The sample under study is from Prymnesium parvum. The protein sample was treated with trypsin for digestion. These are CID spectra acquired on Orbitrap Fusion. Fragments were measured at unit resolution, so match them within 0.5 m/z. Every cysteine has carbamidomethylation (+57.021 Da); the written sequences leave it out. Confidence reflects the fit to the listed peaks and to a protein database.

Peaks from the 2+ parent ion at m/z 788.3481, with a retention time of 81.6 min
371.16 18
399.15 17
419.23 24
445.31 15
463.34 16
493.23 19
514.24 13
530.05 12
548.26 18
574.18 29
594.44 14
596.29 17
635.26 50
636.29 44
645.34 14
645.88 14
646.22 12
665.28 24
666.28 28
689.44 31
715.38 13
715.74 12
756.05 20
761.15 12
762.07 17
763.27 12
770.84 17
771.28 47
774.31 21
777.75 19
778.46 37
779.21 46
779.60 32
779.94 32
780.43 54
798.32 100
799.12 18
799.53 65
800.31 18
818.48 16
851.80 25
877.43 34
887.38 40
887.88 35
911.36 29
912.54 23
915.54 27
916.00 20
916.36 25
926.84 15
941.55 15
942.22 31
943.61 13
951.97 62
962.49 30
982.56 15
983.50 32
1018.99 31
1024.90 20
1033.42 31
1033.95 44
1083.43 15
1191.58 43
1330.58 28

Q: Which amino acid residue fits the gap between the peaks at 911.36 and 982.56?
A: The step is 71.20; alanine (A) has residue mass 71.04 and matches it.

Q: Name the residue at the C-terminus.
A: The residue is arginine (R).

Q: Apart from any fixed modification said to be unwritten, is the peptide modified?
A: The answer is no.

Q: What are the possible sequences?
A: FVTDMAIYSDEER
Certainty: 99%
Not ruled out: nothing close

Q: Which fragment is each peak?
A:
798.32	y6
635.26	y5
779.21	prec-18^2
778.46	b7
911.36	y7
665.28	b6
548.26	y4
463.34	b4
982.56	y8
941.55	b8
445.31	b4-18
594.44	b5